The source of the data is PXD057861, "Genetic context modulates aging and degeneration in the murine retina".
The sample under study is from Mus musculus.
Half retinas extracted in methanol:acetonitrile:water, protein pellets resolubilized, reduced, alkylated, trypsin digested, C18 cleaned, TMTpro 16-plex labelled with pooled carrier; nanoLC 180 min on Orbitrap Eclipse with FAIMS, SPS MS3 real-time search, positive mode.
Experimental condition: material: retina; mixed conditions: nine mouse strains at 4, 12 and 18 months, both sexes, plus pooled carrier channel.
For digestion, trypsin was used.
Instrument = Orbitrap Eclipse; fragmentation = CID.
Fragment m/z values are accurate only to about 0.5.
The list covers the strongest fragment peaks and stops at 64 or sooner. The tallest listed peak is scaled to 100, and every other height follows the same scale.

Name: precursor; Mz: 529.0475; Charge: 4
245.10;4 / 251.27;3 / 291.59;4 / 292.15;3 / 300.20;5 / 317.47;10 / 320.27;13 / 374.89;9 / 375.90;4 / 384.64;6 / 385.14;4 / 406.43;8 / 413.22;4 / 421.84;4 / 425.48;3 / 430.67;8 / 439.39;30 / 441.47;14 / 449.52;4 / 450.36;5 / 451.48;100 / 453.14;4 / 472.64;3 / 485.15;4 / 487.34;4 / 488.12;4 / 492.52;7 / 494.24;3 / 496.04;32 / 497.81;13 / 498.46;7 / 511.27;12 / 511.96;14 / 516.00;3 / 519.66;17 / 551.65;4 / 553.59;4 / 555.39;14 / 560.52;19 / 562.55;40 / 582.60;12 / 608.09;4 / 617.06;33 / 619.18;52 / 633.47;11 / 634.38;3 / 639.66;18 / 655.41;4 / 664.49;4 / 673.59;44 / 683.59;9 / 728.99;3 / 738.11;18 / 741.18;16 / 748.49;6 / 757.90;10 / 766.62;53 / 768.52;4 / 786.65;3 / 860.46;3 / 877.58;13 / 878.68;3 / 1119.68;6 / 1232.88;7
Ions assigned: 451.48 -> y1 +K[TMTpro] | 582.60 -> y2 +M | 639.66 -> y3 +G | 320.27 -> y3²⁺ | 768.52 -> y4 +E | 441.47 -> y5²⁺ +I | 497.81 -> y6²⁺ +I | 562.55 -> y7²⁺ +E | 619.18 -> y8²⁺ +L | 683.59 -> y9²⁺ +E | 741.18 -> y10²⁺ +D | 406.43 -> b1 +[TMTpro]-T | 519.66 -> b2 +L | 633.47 -> b3 +N | 317.47 -> b3²⁺ | 748.49 -> b4 +D | 374.89 -> b4²⁺ | 877.58 -> b5 +E | 439.39 -> b5²⁺ | 496.04 -> b6²⁺ +L | 1119.68 -> b7 +E | 560.52 -> b7²⁺ | 1232.88 -> b8 +I | 617.06 -> b8²⁺ | 673.59 -> b9²⁺ +I | 738.11 -> b10²⁺ +E | 766.62 -> b11²⁺ +G | 608.09 -> b8-H2O²⁺ | 757.90 -> b11-H2O²⁺ | 634.38 -> b3+i | 878.68 -> b5+i
Peptide matches:
  [TMTpro]-TLNDELEIIEGMK[TMTpro]: 0.99
PTMs: a TMTpro tag on the N-terminus and a TMTpro tag on K13
Formula: C80[13C]14H159N17[15N]4O30S
Calculated monoisotopic mass: 2112.1634 Da
Error: -1.2 ppm
Backbone bonds with an ion: 12 of 12
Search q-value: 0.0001
Protein match: 60 kDa heat shock protein, mitochondrial (Hspd1, P63038)
Position in protein: 206-218
Taxon: Mus musculus
Order not shown by the fragments: none